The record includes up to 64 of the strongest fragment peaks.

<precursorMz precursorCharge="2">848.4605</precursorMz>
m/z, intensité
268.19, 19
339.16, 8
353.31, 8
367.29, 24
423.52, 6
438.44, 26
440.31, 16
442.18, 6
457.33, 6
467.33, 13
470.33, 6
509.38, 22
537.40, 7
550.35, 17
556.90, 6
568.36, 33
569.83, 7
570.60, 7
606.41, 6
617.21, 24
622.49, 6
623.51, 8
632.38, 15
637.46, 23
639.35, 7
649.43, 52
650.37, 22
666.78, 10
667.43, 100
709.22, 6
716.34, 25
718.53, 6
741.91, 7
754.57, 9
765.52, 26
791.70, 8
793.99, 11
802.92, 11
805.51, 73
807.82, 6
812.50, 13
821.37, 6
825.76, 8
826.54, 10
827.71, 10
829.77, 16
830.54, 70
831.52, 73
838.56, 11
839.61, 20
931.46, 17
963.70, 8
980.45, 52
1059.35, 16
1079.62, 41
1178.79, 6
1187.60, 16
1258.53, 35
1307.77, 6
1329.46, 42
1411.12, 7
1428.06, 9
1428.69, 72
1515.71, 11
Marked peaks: 268.19 y2 | 367.29 y3 | 438.44 y4 | 509.38 y5 | 637.46 y6 | 765.52 y7 | 980.45 y9 | 1079.62 y10 | 1178.79 y11 | 1307.77 y12 | 718.53 y13(2+) | 617.21 b5 | 716.34 b6 | 931.46 b8 | 1059.35 b9 | 1187.60 b10 | 1258.53 b11 | 1329.46 b12 | 1428.69 b13 | 1515.71 b14 | 826.54 b7-H2O | 839.61 precursor-H2O(2+)
Top candidate: FIQEVVQSQQAAVSR(+6.02), probability 99%
Mods: a heavy SILAC label on R15 | Elemental formula: C67[13C]6H120N22O24 | Precursor error: +1.0 ppm | Explained intensity: 42% | Protein match: Rho guanine nucleotide exchange factor 1 (Arhgef1, Q61210) | Position in protein: 136-150 | Order not shown by the fragments: F1-I2, Q7-S8

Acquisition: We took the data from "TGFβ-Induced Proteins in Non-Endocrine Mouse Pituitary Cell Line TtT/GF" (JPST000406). The sample originates from Mus musculus. Recorded for this sample: strain: TtT/GF; material: cultured cells; silac mix: vehicle (light) and TGFβ (heavy); fraction: fraction 10. Protease: trypsin. Mass spectrometer used: LTQ Orbitrap. Fragment tolerance: 0.5 m/z.